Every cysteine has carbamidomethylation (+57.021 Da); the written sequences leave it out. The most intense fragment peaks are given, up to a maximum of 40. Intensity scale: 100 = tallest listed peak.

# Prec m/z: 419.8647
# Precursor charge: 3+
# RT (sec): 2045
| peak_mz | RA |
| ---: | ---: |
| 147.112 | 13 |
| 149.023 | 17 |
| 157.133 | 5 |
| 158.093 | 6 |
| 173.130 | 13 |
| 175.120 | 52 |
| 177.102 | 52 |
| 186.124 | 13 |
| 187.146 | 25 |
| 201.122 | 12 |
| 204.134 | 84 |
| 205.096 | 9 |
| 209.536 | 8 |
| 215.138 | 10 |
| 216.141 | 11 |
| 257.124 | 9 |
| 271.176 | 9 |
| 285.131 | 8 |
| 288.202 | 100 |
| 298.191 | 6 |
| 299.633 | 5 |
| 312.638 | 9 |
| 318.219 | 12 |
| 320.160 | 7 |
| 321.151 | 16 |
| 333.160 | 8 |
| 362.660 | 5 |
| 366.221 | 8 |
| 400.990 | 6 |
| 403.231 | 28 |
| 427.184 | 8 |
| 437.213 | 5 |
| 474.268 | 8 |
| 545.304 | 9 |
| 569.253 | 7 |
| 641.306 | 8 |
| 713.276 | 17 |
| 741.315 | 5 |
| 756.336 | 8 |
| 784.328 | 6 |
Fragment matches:
175.120: y1
288.202: y2
403.231: y3
474.268: y4
545.304: y5
741.315: y7
205.096: b2
333.160: b3
713.276: b7
784.328: b8
158.093: y1-NH3
271.176: y2-NH3
177.102: a2
What it could be:
1. GFQALGDAADIR with an aluminium ion in place of three protons (+23.958 Da) (unlocalised) - fairly confident, 90%
Source protein: Metalloproteinase inhibitor 1 (TIMP1, P01033); Position in protein: 71-82; Organism: Homo sapiens

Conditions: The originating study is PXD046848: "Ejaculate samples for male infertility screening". Origin (species): Homo sapiens. Sample details: material: seminal plasma; clinical group: healthy normozoospermic fertile. Cleaved with trypsin. Measurements were performed with Q Exactive HF as the instrument.